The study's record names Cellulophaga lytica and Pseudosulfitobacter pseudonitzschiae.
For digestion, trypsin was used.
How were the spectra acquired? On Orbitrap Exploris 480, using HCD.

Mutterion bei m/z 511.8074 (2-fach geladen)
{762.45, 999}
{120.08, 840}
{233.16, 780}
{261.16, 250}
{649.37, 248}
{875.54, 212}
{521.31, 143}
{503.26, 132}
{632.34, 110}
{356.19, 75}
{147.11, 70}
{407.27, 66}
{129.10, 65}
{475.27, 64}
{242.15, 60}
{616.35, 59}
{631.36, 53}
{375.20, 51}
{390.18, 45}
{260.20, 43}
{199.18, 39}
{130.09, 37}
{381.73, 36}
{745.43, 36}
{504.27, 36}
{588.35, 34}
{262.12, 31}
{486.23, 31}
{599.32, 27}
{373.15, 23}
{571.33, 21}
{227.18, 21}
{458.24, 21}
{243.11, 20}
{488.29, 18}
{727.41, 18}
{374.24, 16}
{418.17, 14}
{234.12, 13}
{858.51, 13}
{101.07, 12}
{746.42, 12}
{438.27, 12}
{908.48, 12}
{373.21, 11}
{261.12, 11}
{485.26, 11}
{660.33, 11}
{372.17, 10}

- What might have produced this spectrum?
  FLLQNFIK
Confidence: very strong, 99%

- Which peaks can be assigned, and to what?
  Q immonium at 101.07 | F immonium at 120.08 | y1-H2O at 129.10 | y1-NH3 at 130.09 | y1 at 147.11 | internal-LL-CO at 199.18 | internal-LL at 227.18 | a2 at 233.16 | internal-NF-CO at 234.12 | internal-LQ at 242.15 | internal-QN at 243.11 | y2 at 260.20 | b2 at 261.16 | internal-NF at 262.12 | internal-LQN at 356.19 | y6-NH3^2 at 373.21 | b3 at 374.24 | internal-NFI at 375.20 | y6^2 at 381.73 | internal-QNF at 390.18 | y3 at 407.27 | y7^2 at 438.27 | internal-LQNF at 503.26 | y4 at 521.31 | a5 at 588.35 | b5-NH3 at 599.32 | b5 at 616.35 | y5-NH3 at 632.34 | y5 at 649.37 | y6-NH3 at 745.43 | y6 at 762.45 | y7-NH3 at 858.51 | y7 at 875.54